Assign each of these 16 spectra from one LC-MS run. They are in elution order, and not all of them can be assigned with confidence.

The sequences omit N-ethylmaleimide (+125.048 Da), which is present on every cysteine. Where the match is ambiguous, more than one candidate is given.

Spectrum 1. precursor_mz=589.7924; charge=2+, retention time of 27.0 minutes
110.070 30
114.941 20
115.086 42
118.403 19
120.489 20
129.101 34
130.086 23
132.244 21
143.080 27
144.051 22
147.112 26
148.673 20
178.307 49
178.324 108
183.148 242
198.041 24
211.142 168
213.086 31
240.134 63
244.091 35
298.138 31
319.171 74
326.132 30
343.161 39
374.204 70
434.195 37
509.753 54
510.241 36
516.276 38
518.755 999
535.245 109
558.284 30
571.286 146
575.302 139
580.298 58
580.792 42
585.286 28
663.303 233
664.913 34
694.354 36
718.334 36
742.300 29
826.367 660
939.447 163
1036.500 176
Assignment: AAPLYQTDSGR
P(correct): 99%
Monoisotopic mass: 1177.5728 Da; Residues whose order the peaks leave open: S9-R11
Assigned peaks: 319.171 -> y3, 434.195 -> y4, 535.245 -> y5, 663.303 -> y6, 826.367 -> y7, 939.447 -> y8, 1036.500 -> y9, 518.755 -> y9++, 143.080 -> b2, 240.134 -> b3, 516.276 -> b5, 509.753 -> y9-H2O++, 510.241 -> y9-NH3++, 115.086 -> a2, 580.792 -> prec-H2O++, 183.148 -> internal-PL-CO, 211.142 -> internal-PL, 374.204 -> internal-PLY, 718.334 -> internal-PLYQTD

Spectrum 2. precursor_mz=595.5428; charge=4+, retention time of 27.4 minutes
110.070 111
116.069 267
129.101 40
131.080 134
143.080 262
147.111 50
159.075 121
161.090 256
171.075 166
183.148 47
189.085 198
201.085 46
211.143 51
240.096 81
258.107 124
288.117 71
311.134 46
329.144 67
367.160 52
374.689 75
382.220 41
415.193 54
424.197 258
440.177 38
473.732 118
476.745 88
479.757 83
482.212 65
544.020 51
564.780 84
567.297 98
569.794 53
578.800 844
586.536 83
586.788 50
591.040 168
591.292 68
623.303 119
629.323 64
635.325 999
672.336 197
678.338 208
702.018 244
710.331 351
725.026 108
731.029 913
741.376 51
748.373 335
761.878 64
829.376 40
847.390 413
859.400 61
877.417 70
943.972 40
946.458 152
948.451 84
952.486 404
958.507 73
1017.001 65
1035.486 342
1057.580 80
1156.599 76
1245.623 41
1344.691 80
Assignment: STSAEPQRPGPDPLVHSSNSSTK
P(correct): 99%
Monoisotopic mass: 2378.1462 Da; Residues whose order the peaks leave open: S1-T2, P6-R8, P9-D12, P13-L14, S18-T22
Assigned peaks: 147.111 -> y1, 623.303 -> y6, 710.331 -> y7, 847.390 -> y8, 424.197 -> y8++, 946.458 -> y9, 473.732 -> y9++, 1156.599 -> y11, 578.800 -> y11++, 761.878 -> y15++, 952.486 -> y18++, 635.325 -> y18+++, 1017.001 -> y19++, 678.338 -> y19+++, 702.018 -> y20+++, 731.029 -> y21+++, 189.085 -> b2, 129.101 -> y1-H2O, 116.069 -> y2-NH3++, 829.376 -> y8-H2O, 415.193 -> y8-H2O++, 569.794 -> y11-H2O++, 943.972 -> y18-NH3++, 171.075 -> b2-H2O, 258.107 -> b3-H2O, 329.144 -> b4-H2O, 161.090 -> a2, 591.040 -> prec-H2O++++, 591.292 -> prec-NH3++++, 131.080 -> internal-SA-CO, 159.075 -> internal-SA, 183.148 -> internal-PL-CO, 201.085 -> internal-AE, 211.143 -> internal-PL, 288.117 -> internal-SAE, 367.160 -> internal-PGPD, 382.220 -> internal-PQR, 110.070 -> Imm-H

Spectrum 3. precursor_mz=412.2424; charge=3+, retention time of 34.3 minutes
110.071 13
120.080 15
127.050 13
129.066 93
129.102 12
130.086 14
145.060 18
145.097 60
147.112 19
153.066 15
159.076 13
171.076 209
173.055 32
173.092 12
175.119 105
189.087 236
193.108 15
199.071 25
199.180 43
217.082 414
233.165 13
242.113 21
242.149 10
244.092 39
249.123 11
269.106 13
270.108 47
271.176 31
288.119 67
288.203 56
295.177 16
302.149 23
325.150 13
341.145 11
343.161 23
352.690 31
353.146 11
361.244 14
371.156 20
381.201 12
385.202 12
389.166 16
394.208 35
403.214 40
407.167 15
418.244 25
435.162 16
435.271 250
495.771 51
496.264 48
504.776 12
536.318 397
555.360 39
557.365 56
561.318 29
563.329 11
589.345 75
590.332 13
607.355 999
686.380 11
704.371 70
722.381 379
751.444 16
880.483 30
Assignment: ILQEGHPVTLK
P(correct): 90%
Monoisotopic mass: 1233.7081 Da; Residues whose order the peaks leave open: G5-H6, P7-V8, T9-L10
Assigned peaks: 147.112 -> y1, 361.244 -> y3, 557.365 -> y5, 751.444 -> y7, 880.483 -> y8, 504.776 -> y9++, 561.318 -> y10++, 129.102 -> y1-H2O, 130.086 -> y1-NH3, 495.771 -> y9-H2O++, 496.264 -> y9-NH3++, 199.180 -> a2, 110.071 -> Imm-H
Further peaks fit a co-eluting peptide: TDATFIR, 2+, precursor 412.22. Ions: 175.119 -> y1, 217.082 -> b2, 288.119 -> b3, 288.203 -> y2, 389.166 -> b4, 435.271 -> y3, 536.318 -> y4, 607.355 -> y5, 722.381 -> y6

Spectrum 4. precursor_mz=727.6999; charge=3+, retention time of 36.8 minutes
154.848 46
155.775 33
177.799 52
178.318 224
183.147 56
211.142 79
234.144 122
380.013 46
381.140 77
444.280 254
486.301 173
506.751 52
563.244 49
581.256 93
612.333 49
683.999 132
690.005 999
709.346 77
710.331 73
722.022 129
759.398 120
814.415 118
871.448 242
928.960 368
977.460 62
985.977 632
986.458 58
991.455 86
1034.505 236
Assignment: LPNDNGVRPTTQEGTDTPIR
P(correct): 90%
Monoisotopic mass: 2180.0822 Da; Residues whose order the peaks leave open: G6-E13, G14-D16, T17-R20
Assigned peaks: 486.301 -> y4, 759.398 -> y7, 814.415 -> y15++, 871.448 -> y16++, 928.960 -> y17++, 985.977 -> y18++, 1034.505 -> y19++, 690.005 -> y19+++, 211.142 -> b2, 977.460 -> y18-NH3++, 183.147 -> a2, 722.022 -> prec-NH3+++

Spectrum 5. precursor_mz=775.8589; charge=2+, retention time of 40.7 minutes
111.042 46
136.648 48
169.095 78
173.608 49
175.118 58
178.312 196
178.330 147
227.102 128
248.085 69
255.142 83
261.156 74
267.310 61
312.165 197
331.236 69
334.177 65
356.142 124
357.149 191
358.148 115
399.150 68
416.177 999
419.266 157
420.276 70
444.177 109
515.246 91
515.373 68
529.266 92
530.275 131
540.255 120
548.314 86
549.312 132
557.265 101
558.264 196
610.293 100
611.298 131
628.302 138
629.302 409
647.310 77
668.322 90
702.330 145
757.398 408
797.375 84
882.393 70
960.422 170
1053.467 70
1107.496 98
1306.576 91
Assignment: FPAQFYEGNAGGHR
P(correct): 90%
Monoisotopic mass: 1549.7062 Da; Residues whose order the peaks leave open: A3-Q4, N9-H13
Assigned peaks: 175.118 -> y1, 611.298 -> y6, 668.322 -> y7, 797.375 -> y8, 960.422 -> y9, 1107.496 -> y10, 1306.576 -> y12, 702.330 -> y13++

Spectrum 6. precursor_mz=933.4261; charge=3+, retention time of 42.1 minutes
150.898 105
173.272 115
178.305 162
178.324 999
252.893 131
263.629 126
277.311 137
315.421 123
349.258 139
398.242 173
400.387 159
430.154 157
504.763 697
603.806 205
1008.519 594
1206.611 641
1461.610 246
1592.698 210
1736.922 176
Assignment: VRFNEAEDDQEQMPTPPNSQSPPGK
P(correct): 60%
Assigned peaks: 398.242 -> y4, 1008.519 -> y10, 504.763 -> y10++, 1206.611 -> y12, 603.806 -> y12++, 1461.610 -> b12

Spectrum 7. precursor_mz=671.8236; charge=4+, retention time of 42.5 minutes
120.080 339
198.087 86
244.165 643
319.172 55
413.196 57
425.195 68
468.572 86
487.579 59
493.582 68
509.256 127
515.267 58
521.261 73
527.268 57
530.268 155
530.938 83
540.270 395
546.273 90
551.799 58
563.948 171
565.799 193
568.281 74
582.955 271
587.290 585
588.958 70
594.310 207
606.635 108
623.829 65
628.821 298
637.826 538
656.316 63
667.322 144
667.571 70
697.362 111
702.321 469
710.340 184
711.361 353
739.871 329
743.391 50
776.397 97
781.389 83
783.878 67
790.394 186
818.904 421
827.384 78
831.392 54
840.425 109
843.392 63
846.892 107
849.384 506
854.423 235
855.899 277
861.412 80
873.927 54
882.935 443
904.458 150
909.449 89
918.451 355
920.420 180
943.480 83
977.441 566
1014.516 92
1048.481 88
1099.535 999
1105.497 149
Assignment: RARPTSSSSSIGSFGTGAGAFDGPNGSR
P(correct): 99%
Monoisotopic mass: 2683.2699 Da; Residues whose order the peaks leave open: A2-S10, P24-N25, G26-R28
Assigned peaks: 319.172 -> y3, 530.268 -> y5, 587.290 -> y6, 702.321 -> y7, 849.384 -> y8, 425.195 -> y8++, 920.420 -> y9, 977.441 -> y10, 1048.481 -> y11, 1105.497 -> y12, 843.392 -> y27+++, 509.256 -> b10++, 565.799 -> b11++, 594.310 -> b12++, 637.826 -> b13++, 711.361 -> b14++, 739.871 -> b15++, 493.582 -> b15+++, 790.394 -> b16++, 527.268 -> b16+++, 818.904 -> b17++, 546.273 -> b17+++, 854.423 -> b18++, 882.935 -> b19++, 588.958 -> b19+++, 918.451 -> b20++, 628.821 -> b13-H2O++, 781.389 -> b16-H2O++, 873.927 -> b19-H2O++, 909.449 -> b20-H2O++, 667.322 -> prec-H2O++++, 667.571 -> prec-NH3++++, 120.080 -> Imm-F

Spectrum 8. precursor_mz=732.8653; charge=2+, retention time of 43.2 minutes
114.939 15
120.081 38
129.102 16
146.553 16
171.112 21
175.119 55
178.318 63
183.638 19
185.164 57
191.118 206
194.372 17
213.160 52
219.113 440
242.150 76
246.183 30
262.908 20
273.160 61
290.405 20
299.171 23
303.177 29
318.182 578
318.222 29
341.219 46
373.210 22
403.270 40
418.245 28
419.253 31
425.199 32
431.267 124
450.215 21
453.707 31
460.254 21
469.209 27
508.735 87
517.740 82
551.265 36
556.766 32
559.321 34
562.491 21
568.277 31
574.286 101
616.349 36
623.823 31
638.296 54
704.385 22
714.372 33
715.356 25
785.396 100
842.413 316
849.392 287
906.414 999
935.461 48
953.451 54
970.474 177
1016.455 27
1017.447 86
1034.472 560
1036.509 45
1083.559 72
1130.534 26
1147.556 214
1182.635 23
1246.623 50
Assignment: AFVIQGPNSTM(ox)QR
P(correct): 99%
Monoisotopic mass: 1463.7191 Da; Residues whose order the peaks leave open: A1-F2, P7-N8
Assigned peaks: 175.119 -> y1, 303.177 -> y2, 450.215 -> y3, 551.265 -> y4, 638.296 -> y5, 849.392 -> y7, 425.199 -> y7++, 906.414 -> y8, 453.707 -> y8++, 1034.472 -> y9, 517.740 -> y9++, 1147.556 -> y10, 574.286 -> y10++, 1246.623 -> y11, 623.823 -> y11++, 219.113 -> b2, 318.182 -> b3, 431.267 -> b4, 559.321 -> b5, 616.349 -> b6, 785.396 -> y7-CH4SO, 842.413 -> y8-CH4SO, 970.474 -> y9-CH4SO, 1016.455 -> y9-H2O, 1017.447 -> y9-NH3, 508.735 -> y9-H2O++, 1083.559 -> y10-CH4SO, 1130.534 -> y10-NH3, 191.118 -> a2, 403.270 -> a4, 185.164 -> internal-VI-CO, 213.160 -> internal-VI, 242.150 -> internal-IQ, 299.171 -> internal-IQG, 341.219 -> internal-VIQ, 120.081 -> Imm-F

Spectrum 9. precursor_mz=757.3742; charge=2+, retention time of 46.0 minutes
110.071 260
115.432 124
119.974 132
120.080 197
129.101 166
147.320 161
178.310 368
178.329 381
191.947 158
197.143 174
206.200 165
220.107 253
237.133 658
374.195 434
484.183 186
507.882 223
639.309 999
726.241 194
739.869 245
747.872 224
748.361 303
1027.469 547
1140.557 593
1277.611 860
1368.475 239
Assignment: VHHLFDEEAFAAK
P(correct): 90%
Monoisotopic mass: 1512.7361 Da; Residues whose order the peaks leave open: V1-H2, F5-K13
Assigned peaks: 1027.469 -> y9, 1140.557 -> y10, 1277.611 -> y11, 639.309 -> y11++, 237.133 -> b2, 374.195 -> b3, 129.101 -> y1-H2O, 748.361 -> prec-H2O++, 110.071 -> Imm-H, 120.080 -> Imm-F

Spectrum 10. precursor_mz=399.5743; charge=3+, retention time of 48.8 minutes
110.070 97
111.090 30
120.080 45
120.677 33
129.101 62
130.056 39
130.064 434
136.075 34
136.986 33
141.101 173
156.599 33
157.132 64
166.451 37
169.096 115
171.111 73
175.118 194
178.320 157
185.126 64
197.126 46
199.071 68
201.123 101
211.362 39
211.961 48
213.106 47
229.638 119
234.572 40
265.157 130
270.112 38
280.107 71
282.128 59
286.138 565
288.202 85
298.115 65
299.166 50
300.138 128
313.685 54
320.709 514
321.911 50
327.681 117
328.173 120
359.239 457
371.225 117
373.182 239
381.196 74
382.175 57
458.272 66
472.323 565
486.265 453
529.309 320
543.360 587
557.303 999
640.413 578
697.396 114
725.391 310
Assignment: TRDLAPALALR
P(correct): 99%
Monoisotopic mass: 1195.7037 Da; Residues whose order the peaks leave open: T1-D3
Assigned peaks: 175.118 -> y1, 288.202 -> y2, 359.239 -> y3, 472.323 -> y4, 543.360 -> y5, 640.413 -> y6, 320.709 -> y6++, 373.182 -> b3, 486.265 -> b4, 557.303 -> b5, 327.681 -> b6++, 725.391 -> b7, 458.272 -> a4, 529.309 -> a5, 697.396 -> a7, 141.101 -> internal-AP-CO, 157.132 -> internal-LA-CO, 169.096 -> internal-AP, 185.126 -> internal-LA

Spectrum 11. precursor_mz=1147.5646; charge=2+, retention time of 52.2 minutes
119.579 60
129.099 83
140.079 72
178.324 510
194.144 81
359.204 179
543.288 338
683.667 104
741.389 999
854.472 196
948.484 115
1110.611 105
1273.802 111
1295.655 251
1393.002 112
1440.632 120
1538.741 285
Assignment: LAVEEDVNEGQQQLPTPSPSR
P(correct): 90%
Monoisotopic mass: 2293.1186 Da; Residues whose order the peaks leave open: L1-V7, N8-E9, G10-Q11, P15-T16, P17-S18, P19-R21
Assigned peaks: 359.204 -> y3, 543.288 -> y5, 741.389 -> y7, 854.472 -> y8, 1110.611 -> y10, 1295.655 -> y12, 1538.741 -> y14, 1440.632 -> b13

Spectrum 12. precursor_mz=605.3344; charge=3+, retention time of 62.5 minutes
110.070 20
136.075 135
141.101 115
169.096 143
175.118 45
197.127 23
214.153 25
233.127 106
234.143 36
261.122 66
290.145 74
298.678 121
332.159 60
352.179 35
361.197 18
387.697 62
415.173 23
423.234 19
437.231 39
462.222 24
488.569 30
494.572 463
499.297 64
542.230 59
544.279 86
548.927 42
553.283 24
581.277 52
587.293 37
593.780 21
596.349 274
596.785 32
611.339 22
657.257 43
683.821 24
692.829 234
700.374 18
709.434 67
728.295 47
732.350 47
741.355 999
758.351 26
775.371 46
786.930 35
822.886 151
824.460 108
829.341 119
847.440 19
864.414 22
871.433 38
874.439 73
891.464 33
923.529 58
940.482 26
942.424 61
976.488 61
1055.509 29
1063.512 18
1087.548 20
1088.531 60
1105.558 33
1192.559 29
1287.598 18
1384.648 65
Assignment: QLGVAHDAVVDLPPNLR
P(correct): 90%
Monoisotopic mass: 1812.9846 Da; Residues whose order the peaks leave open: Q1-L2, G3-V9, P14-L16
Assigned peaks: 175.118 -> y1, 499.297 -> y4, 596.349 -> y5, 298.678 -> y5++, 709.434 -> y6, 824.460 -> y7, 923.529 -> y8, 786.930 -> y15++, 891.464 -> b9, 1105.558 -> b11, 553.283 -> b11++, 700.374 -> y13-NH3++, 352.179 -> b7-H2O++, 775.371 -> b8-NH3, 387.697 -> b8-H2O++, 874.439 -> b9-NH3, 437.231 -> b9-H2O++, 1087.548 -> b11-H2O, 1088.531 -> b11-NH3, 544.279 -> b11-H2O++, 214.153 -> a2, 110.070 -> Imm-H
Further peaks fit a co-eluting peptide: APYPPTMLLTADHDDR, 3+, precursor 604.96. Ions: 169.096 -> b2, 290.145 -> y2, 332.159 -> b3, 542.230 -> y4, 657.257 -> y5, 728.295 -> y6, 758.351 -> b7, 829.341 -> y7, 871.433 -> b8, 942.424 -> y8, 1055.509 -> y9, 1287.598 -> y11, 1384.648 -> y12

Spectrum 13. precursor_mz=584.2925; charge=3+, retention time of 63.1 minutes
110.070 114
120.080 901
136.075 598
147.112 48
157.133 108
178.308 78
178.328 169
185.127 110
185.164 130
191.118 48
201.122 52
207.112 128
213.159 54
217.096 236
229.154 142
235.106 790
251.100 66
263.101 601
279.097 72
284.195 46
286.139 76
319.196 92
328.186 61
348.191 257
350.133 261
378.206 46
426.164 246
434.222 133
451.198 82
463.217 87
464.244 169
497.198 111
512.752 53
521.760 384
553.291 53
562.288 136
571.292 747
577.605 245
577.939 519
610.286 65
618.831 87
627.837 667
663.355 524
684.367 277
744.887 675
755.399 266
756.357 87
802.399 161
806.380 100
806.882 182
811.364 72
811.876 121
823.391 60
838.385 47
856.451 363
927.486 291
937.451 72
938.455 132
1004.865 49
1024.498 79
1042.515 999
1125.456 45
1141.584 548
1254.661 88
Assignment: FDYALVDATALHDTAK
P(correct): 99%
Monoisotopic mass: 1749.8574 Da; Residues whose order the peaks leave open: L11-H12, T14-A15
Assigned peaks: 147.112 -> y1, 319.196 -> y3, 434.222 -> y4, 684.367 -> y6, 755.399 -> y7, 378.206 -> y7++, 856.451 -> y8, 927.486 -> y9, 464.244 -> y9++, 1042.515 -> y10, 521.760 -> y10++, 1141.584 -> y11, 1254.661 -> y12, 627.837 -> y12++, 663.355 -> y13++, 744.887 -> y14++, 802.399 -> y15++, 263.101 -> b2, 426.164 -> b3, 497.198 -> b4, 610.286 -> b5, 201.122 -> y2-NH3, 1024.498 -> y10-H2O, 512.752 -> y10-H2O++, 562.288 -> y11-H2O++, 618.831 -> y12-H2O++, 235.106 -> a2, 157.133 -> internal-AL-CO, 185.127 -> internal-AL, 185.164 -> internal-LV-CO, 213.159 -> internal-LV, 251.100 -> internal-DY-CO, 279.097 -> internal-DY, 284.195 -> internal-ALV, 286.139 -> internal-VDA, 328.186 -> internal-LVD, 348.191 -> internal-YAL, 350.133 -> internal-DYA, 463.217 -> internal-DYAL, 110.070 -> Imm-H, 120.080 -> Imm-F, 136.075 -> Imm-Y

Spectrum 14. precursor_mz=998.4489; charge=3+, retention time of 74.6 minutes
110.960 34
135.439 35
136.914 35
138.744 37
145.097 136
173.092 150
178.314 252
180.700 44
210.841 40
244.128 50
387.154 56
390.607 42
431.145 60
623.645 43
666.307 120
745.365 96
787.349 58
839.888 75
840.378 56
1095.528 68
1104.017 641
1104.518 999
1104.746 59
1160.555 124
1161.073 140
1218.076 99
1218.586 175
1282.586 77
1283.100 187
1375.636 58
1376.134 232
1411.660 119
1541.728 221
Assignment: TAAGEEDLPSSAWHPEQCLTPSEAWR
P(correct): 90%
Monoisotopic mass: 2992.3298 Da; Residues whose order the peaks leave open: T1-A2, G4-E5, P9-W13, P15-T20, P21-R26
Assigned peaks: 745.365 -> y6, 1541.728 -> y12, 839.888 -> y13++, 1104.017 -> y18++, 1160.555 -> y19++, 1218.076 -> y20++, 1282.586 -> y21++, 1375.636 -> y23++, 173.092 -> b2, 244.128 -> b3, 787.349 -> b8, 145.097 -> a2, 387.154 -> internal-AGEE, 431.145 -> internal-GEED, 666.307 -> internal-PSSAWH, 1104.518 -> y18++ isotope, 1218.586 -> y20++ isotope

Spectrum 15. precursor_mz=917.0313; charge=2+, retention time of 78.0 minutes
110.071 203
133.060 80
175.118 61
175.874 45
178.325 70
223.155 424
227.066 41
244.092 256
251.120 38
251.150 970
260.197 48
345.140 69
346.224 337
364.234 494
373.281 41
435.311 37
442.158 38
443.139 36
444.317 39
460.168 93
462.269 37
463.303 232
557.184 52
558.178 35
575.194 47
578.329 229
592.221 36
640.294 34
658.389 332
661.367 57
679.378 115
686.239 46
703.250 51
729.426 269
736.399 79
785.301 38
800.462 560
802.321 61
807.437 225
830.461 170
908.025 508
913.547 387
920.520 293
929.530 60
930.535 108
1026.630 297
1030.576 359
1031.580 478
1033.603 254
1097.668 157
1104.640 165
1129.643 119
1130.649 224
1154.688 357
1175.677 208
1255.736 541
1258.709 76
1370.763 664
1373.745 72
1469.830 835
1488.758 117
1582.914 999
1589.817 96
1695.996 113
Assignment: HLIVDTGALIAAPVSSLR
P(correct): 99%
Monoisotopic mass: 1832.0520 Da; Residues whose order the peaks leave open: P13-V14, S15-L17
Assigned peaks: 175.118 -> y1, 462.269 -> y4, 658.389 -> y6, 729.426 -> y7, 800.462 -> y8, 913.547 -> y9, 1026.630 -> y10, 1097.668 -> y11, 1154.688 -> y12, 1255.736 -> y13, 1370.763 -> y14, 1469.830 -> y15, 1582.914 -> y16, 1695.996 -> y17, 251.150 -> b2, 364.234 -> b3, 463.303 -> b4, 578.329 -> b5, 679.378 -> b6, 736.399 -> b7, 807.437 -> b8, 920.520 -> b9, 1033.603 -> b10, 1104.640 -> b11, 1175.677 -> b12, 346.224 -> b3-H2O, 661.367 -> b6-H2O, 223.155 -> a2, 435.311 -> a4, 908.025 -> prec-H2O++, 110.071 -> Imm-H
Further peaks fit a co-eluting peptide: DQTDDQVTVDAAEAILK, 2+, precursor 916.45. Ions: 244.092 -> b2, 260.197 -> y2, 345.140 -> b3, 373.281 -> y3, 444.317 -> y4, 460.168 -> b4, 575.194 -> b5, 703.250 -> b6, 802.321 -> b7, 830.461 -> y8, 929.530 -> y9, 1030.576 -> y10, 1129.643 -> y11

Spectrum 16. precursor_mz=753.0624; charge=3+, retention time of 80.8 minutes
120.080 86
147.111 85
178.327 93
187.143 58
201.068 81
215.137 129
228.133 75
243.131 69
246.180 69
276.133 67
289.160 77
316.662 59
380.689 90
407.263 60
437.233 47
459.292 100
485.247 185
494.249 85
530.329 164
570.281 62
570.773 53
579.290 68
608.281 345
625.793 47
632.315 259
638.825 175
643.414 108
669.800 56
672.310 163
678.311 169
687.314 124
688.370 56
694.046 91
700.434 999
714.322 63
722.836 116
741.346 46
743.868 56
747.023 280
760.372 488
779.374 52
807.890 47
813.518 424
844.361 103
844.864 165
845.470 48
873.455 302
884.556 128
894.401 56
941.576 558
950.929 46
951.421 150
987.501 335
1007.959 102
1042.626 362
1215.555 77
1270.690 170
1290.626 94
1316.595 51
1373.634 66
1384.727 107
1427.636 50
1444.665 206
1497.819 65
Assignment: REQAFQLNCTGALGLANVVK
P(correct): 99%
Monoisotopic mass: 2256.1685 Da; Residues whose order the peaks leave open: R1-A4, N17-V18
Assigned peaks: 147.111 -> y1, 246.180 -> y2, 459.292 -> y4, 530.329 -> y5, 643.414 -> y6, 700.434 -> y7, 813.518 -> y8, 407.263 -> y8++, 884.556 -> y9, 941.576 -> y10, 1042.626 -> y11, 1270.690 -> y12, 1384.727 -> y13, 1497.819 -> y14, 485.247 -> b4, 632.315 -> b5, 316.662 -> b5++, 760.372 -> b6, 380.689 -> b6++, 873.455 -> b7, 437.233 -> b7++, 987.501 -> b8, 494.249 -> b8++, 1215.555 -> b9, 608.281 -> b9++, 1316.595 -> b10, 1373.634 -> b11, 687.314 -> b11++, 1444.665 -> b12, 722.836 -> b12++, 779.374 -> b13++, 807.890 -> b14++, 678.311 -> b11-H2O++, 1427.636 -> b12-NH3, 714.322 -> b12-NH3++, 228.133 -> internal-LN, 276.133 -> internal-FQ, 120.080 -> Imm-F

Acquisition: Species in the dataset: Yarrowia lipolytica and Rhodotorula toruloides. Experimental condition: strain: IFO0880; material: cells; method: label-free data-dependent acquisition, Orbitrap Fusion Lumos. The protease used was trypsin. Acquired with HCD fragmentation.